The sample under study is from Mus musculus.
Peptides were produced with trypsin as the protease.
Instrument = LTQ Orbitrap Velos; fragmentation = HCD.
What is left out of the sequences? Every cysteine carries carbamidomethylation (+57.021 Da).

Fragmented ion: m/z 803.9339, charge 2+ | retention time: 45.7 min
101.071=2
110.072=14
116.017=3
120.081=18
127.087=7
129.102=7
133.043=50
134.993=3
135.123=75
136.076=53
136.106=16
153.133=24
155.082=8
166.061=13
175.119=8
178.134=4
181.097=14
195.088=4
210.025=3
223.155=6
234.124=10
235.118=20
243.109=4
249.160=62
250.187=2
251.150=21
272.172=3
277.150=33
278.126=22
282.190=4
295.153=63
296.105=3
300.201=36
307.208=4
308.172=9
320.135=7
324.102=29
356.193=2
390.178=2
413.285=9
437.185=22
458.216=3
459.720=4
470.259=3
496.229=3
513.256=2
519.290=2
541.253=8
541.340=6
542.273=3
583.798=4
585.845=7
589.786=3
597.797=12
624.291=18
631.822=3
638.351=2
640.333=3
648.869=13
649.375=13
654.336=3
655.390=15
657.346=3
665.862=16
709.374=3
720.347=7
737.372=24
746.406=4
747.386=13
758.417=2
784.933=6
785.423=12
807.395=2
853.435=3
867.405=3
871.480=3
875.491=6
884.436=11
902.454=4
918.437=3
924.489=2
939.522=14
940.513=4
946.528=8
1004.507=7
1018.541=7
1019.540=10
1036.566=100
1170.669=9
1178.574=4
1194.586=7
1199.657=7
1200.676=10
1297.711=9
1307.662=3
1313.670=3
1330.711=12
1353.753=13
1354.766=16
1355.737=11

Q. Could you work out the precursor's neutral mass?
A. That works out to 1605.853 Da: (m/z − 1.00728) × 2.

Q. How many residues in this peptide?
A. Peptide length = 12 residues.

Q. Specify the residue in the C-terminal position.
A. K = lysine.

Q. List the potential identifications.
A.
1. IYCK(+6)PHFNQLFK(+6): 0.99

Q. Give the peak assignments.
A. 153.133 (y1+), 300.201 (y2+), 413.285 (y3+), 541.340 (y4+), 655.390 (y5+), 939.522 (y7+), 470.259 (y7++), 1036.566 (y8+), 1170.669 (y9+), 585.845 (y9++), 1330.711 (y10+), 665.862 (y10++), 747.386 (y11++), 277.150 (b2+), 437.185 (b3+), 1194.586 (b9+), 597.797 (b9++), 1307.662 (b10+), 654.336 (b10++), 135.123 (y1-H2O+), 136.106 (y1-NH3+), 282.190 (y2-H2O+), 638.351 (y5-NH3+), 785.423 (y6-NH3+), 1019.540 (y8-NH3+), 1313.670 (y10-NH3+), 657.346 (y10-NH3++), 249.160 (a2+), 235.118 (internal PH), 243.109 (internal NQ), 295.153 (internal CK(+6)), 296.105 (internal YC-CO), 324.102 (internal YC), 356.193 (internal NQL), 390.178 (internal FNQ), 458.216 (internal YCK(+6)), 496.229 (internal PHFN), 624.291 (internal PHFNQ), 737.372 (internal PHFNQL), 101.071 (imm(Q)), 110.072 (imm(H)), 120.081 (imm(F)), 133.043 (imm(C(cam))), 136.076 (imm(Y))

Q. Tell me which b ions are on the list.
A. b2, b3, b9 and b10.

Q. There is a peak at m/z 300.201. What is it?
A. That's y2+ at m/z 300.201, in other words the last 2 residues (FK), charge 1+.

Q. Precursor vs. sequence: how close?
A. Calc. m/z 803.9337, error +0.2 ppm.

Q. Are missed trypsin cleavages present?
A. No missed sites.